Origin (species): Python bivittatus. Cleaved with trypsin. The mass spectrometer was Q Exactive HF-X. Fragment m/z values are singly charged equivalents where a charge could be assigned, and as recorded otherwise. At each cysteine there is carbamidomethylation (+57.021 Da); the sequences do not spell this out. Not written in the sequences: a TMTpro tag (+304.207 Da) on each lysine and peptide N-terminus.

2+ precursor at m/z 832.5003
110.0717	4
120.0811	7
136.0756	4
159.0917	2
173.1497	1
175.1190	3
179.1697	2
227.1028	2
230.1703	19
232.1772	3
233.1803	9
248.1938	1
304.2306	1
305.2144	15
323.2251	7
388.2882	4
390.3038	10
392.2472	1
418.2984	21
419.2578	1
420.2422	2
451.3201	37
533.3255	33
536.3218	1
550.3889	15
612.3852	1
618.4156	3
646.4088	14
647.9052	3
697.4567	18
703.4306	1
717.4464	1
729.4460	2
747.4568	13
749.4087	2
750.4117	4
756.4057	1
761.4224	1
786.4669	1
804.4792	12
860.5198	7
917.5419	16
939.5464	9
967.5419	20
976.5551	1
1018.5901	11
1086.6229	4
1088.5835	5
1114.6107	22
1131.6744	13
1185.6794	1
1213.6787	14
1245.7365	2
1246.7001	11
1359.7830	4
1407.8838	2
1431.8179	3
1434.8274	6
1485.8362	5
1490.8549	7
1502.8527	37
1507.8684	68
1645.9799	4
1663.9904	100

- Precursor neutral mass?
  1662.986 Da, which is the difference m/z − 1.00728 multiplied by 2.

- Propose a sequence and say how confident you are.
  {"IDLTGYFVK": "99%"}

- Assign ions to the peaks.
  451.32 y1 | 550.39 y2 | 697.46 y3 | 860.52 y4 | 917.54 y5 | 1018.59 y6 | 1131.67 y7 | 1246.70 y8 | 418.30 b1 | 533.33 b2 | 646.41 b3 | 747.46 b4 | 804.48 b5 | 967.54 b6 | 1114.61 b7 | 1213.68 b8 | 729.45 b4-H2O | 786.47 b5-H2O | 390.30 a1 | 618.42 a3 | 939.55 a6 | 1086.62 a7 | 1185.68 a8 | 1663.99 prec | 120.08 F immonium | 136.08 Y immonium | 305.21 whole tag

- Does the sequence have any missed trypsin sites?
  No missed cleavages.